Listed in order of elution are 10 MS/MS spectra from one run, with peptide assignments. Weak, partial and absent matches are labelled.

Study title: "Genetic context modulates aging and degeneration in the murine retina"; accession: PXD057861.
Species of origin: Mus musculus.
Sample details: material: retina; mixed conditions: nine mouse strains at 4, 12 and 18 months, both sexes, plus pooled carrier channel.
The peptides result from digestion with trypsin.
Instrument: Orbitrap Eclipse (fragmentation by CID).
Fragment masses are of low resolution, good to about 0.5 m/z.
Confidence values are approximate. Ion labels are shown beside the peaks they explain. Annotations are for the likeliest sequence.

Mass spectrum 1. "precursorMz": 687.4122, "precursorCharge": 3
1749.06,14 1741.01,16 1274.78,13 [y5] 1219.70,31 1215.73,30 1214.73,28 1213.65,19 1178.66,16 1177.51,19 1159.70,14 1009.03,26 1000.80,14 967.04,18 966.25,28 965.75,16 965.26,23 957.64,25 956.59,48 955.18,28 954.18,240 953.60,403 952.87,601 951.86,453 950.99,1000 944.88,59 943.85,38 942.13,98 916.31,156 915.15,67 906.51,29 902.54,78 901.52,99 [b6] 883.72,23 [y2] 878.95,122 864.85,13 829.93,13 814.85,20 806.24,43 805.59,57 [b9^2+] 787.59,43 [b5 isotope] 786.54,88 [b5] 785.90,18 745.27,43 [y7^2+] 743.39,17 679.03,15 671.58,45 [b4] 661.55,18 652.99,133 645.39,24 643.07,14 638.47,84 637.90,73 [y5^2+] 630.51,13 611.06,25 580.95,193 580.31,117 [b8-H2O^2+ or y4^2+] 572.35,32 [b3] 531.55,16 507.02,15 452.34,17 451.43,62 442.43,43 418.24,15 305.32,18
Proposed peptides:
  (+304.21)-PGLVDDFEK(+304.21)K(+304.21) (fairly confident, 90%)

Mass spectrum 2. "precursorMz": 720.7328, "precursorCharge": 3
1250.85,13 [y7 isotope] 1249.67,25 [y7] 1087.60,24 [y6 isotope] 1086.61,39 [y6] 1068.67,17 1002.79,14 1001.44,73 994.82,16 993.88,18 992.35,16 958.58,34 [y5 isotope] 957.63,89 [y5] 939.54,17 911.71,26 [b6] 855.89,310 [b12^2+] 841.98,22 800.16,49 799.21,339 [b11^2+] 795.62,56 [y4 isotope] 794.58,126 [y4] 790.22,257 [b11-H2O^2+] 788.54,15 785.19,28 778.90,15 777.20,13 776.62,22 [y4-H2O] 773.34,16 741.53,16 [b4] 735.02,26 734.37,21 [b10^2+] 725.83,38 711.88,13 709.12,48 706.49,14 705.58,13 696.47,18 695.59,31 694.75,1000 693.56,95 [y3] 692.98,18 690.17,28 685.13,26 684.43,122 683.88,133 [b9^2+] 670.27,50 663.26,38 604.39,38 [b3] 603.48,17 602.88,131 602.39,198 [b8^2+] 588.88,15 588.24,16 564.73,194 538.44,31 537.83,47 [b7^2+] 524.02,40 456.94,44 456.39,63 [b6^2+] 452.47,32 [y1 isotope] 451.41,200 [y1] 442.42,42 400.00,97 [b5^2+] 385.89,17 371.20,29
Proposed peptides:
  (+304.21)-LGEHGLYEYTELK(+304.21) (confident, 99%)

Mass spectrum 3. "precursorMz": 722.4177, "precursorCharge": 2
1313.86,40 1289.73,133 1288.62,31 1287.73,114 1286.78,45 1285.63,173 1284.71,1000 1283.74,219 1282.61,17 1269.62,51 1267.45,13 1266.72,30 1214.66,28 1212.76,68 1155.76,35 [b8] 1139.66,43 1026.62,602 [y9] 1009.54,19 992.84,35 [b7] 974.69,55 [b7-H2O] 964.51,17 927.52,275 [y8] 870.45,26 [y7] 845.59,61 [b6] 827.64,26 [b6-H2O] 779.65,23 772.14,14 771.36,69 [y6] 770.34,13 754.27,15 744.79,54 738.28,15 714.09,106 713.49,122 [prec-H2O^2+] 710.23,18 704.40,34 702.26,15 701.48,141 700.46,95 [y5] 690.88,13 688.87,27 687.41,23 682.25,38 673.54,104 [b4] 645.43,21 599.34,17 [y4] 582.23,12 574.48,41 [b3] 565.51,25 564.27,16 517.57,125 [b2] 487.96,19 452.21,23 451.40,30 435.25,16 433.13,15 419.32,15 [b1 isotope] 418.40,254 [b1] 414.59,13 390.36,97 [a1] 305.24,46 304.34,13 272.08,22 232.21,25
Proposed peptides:
  (+304.21)-IVGVATFYNR (confident, 99%)

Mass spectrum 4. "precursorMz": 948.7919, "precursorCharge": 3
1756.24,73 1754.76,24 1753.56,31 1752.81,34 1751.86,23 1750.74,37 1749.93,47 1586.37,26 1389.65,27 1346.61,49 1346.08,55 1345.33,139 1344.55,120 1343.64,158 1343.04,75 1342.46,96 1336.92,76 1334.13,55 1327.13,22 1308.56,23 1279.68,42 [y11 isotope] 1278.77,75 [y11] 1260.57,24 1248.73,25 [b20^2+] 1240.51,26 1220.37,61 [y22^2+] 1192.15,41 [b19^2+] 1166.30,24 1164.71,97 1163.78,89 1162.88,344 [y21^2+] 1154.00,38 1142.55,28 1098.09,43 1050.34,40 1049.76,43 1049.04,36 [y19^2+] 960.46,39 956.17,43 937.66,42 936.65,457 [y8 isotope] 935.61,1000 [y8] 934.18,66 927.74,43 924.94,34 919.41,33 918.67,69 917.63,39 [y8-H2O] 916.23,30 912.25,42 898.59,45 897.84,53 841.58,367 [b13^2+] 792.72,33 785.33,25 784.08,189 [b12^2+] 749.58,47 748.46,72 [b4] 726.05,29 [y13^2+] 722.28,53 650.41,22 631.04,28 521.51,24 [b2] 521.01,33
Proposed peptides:
  (+304.21)-TDLNPDNLQGGDDLDPNYVLSSR, carrying a sodium ion in place of a proton (+21.982 Da) at an undetermined site (tentative, 40%)

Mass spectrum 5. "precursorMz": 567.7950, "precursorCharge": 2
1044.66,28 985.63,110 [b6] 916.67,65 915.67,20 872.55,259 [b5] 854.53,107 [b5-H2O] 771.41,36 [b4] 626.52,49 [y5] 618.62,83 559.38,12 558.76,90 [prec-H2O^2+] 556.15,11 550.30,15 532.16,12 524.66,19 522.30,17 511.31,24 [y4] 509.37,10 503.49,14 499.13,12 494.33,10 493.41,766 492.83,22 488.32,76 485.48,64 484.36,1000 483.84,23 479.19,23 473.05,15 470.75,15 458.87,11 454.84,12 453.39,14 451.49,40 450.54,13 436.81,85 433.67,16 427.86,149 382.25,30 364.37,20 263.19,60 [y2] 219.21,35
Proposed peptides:
  (+304.21)-GFDFTLM (confident, 99%)

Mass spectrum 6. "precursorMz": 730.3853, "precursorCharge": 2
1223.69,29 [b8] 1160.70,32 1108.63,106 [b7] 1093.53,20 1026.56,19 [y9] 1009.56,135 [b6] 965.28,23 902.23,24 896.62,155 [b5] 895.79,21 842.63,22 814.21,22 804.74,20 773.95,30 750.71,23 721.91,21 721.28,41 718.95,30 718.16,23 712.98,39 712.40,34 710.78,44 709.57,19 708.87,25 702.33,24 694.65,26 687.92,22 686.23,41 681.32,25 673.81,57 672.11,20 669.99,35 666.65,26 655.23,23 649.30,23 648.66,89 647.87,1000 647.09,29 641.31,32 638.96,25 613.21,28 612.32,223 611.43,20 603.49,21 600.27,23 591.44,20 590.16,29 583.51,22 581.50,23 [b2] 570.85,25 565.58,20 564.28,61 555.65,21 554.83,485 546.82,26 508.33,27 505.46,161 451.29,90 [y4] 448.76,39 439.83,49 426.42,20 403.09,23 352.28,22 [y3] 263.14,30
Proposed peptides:
  (+304.21)-EFESVLVDAF (fairly confident, 90%)

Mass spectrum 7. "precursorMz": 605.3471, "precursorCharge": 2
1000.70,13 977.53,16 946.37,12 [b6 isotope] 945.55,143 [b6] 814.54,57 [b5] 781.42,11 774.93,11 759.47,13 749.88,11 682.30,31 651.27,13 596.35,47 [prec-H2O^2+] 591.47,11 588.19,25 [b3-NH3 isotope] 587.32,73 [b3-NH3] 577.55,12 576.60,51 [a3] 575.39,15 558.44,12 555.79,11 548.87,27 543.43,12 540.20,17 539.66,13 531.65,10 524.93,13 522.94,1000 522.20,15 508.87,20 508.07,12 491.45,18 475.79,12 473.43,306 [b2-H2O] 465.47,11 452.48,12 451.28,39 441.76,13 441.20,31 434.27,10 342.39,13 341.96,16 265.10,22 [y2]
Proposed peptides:
  (+304.21)-EGLPLMVF (confident, 98%)

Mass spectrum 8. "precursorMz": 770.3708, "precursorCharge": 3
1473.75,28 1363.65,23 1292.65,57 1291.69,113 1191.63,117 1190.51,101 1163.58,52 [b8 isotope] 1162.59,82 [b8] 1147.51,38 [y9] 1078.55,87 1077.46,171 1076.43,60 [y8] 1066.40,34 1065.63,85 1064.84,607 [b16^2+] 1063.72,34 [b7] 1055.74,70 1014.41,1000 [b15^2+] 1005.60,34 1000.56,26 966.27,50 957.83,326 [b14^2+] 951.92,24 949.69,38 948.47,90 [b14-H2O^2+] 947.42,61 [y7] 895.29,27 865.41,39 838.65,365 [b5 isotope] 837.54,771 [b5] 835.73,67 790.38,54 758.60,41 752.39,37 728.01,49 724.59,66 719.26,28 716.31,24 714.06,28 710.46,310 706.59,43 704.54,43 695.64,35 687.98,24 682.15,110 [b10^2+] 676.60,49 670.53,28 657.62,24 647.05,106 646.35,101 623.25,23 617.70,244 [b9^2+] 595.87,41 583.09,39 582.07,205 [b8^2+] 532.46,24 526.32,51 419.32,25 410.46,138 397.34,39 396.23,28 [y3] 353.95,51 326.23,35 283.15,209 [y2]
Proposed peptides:
  (+304.21)-GNFTLPEVAEC(+57.02)FDEITY (confident, 99%)

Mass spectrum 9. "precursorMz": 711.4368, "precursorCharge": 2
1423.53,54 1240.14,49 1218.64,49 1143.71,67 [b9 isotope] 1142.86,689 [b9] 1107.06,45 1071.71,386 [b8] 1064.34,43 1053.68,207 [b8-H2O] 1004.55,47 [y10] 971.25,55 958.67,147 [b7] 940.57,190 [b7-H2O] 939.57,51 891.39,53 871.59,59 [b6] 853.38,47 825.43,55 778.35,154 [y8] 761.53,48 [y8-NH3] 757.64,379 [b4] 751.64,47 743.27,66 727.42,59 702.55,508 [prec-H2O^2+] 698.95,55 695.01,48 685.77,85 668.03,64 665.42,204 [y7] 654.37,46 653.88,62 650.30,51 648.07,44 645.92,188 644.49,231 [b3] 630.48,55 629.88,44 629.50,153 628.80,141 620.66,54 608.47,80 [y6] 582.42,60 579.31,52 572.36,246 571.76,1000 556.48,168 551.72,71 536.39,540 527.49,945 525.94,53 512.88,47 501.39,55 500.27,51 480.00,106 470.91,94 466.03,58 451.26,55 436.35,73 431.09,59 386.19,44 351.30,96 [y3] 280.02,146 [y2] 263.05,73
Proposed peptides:
  (+304.21)-ILIIGGSIANF (confident, 99%)

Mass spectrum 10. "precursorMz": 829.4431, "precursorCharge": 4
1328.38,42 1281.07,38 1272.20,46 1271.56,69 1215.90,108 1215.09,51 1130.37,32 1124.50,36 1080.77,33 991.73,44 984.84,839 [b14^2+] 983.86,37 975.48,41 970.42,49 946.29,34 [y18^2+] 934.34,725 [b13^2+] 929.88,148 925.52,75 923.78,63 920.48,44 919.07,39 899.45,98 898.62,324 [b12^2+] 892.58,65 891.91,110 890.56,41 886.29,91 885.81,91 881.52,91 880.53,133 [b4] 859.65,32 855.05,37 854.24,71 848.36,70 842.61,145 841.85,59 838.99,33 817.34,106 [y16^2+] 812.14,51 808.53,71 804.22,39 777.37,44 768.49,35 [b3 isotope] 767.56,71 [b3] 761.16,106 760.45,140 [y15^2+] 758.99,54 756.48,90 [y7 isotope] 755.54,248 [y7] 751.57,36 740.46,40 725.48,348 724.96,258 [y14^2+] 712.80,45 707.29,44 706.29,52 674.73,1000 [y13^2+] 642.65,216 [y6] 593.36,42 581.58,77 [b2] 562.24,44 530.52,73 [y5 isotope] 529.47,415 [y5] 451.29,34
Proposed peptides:
  (+304.21)-LYWINEDGEEELATPPLDGIILPGVTR (confident, 99%)